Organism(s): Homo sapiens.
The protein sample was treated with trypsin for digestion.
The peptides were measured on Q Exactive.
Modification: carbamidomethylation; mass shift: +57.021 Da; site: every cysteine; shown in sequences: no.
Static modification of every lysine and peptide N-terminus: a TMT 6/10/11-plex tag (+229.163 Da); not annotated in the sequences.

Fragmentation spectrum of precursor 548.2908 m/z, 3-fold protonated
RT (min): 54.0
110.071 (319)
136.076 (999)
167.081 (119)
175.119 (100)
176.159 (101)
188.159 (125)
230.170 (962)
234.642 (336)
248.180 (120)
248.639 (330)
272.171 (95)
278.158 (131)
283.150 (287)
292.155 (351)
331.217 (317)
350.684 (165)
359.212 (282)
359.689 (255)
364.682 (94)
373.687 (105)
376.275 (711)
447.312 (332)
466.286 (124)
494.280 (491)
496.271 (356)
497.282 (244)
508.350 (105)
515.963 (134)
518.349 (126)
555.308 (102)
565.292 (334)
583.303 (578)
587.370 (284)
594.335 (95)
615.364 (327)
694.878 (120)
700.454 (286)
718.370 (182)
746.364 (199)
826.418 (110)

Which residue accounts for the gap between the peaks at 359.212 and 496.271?
The distance between the peaks is 137.059, which fits the residue mass of histidine (H), 137.059.

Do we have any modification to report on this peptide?
Yes, the peptide is modified: phosphorylation on S7.

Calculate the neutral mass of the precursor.
The calculation (m/z − 1.00728) × 3 returns 1641.851 Da.

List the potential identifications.
EHSYVLS(ph)AAK 99%

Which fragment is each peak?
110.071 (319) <immonium H>
136.076 (999) <immonium Y>
167.081 (119) <none>
175.119 (100) <none>
176.159 (101) <none>
188.159 (125) <none>
230.170 (962) <intact tag>
234.642 (336) <none>
248.180 (120) <none>
248.639 (330) <b2++>
272.171 (95) <none>
278.158 (131) <none>
283.150 (287) <b3-H2O++>
292.155 (351) <b3++>
331.217 (317) <a1>
350.684 (165) <none>
359.212 (282) <b1>
359.689 (255) <none>
364.682 (94) <b4-H2O++>
373.687 (105) <b4++>
376.275 (711) <y1>
447.312 (332) <y2>
466.286 (124) <none>
494.280 (491) <none>
496.271 (356) <b2>
497.282 (244) <none>
508.350 (105) <none>
515.963 (134) <none>
518.349 (126) <y3>
555.308 (102) <a3>
565.292 (334) <b3-H2O>
583.303 (578) <b3>
587.370 (284) <y4-H3PO4>
594.335 (95) <none>
615.364 (327) <none>
694.878 (120) <none>
700.454 (286) <y5-H3PO4>
718.370 (182) <a4>
746.364 (199) <b4>
826.418 (110) <none>